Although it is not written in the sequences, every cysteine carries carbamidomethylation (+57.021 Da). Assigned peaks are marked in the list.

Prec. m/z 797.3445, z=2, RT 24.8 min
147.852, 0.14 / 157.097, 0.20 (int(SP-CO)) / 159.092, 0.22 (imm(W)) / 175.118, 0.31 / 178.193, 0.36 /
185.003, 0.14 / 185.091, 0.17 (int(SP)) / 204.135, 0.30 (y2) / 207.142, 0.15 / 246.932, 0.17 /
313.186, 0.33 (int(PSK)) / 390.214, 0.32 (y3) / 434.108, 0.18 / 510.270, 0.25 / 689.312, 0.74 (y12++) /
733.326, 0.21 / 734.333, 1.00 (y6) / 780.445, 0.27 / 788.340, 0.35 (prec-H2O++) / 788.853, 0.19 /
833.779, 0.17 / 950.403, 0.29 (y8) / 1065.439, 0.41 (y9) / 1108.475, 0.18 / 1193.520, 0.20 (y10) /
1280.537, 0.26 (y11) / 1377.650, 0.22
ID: ESPSKDSEPSCWGK
Estimated probability: 99%
Chemical formula: C66H100N18O26S; Intensity explained: 62%; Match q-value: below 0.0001; Organism: Homo sapiens; Observed mass: 1592.674 Da

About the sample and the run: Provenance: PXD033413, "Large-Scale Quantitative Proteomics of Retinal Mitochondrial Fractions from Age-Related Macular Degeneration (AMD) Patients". The sample comes from Homo sapiens. Experimental condition: material: retinal pigment epithelium, organelle-enriched fraction; clinical group: early AMD (Minnesota Grading System stage 2). Protein digestion was performed with trypsin. For these measurements the instrument was Orbitrap Fusion Lumos.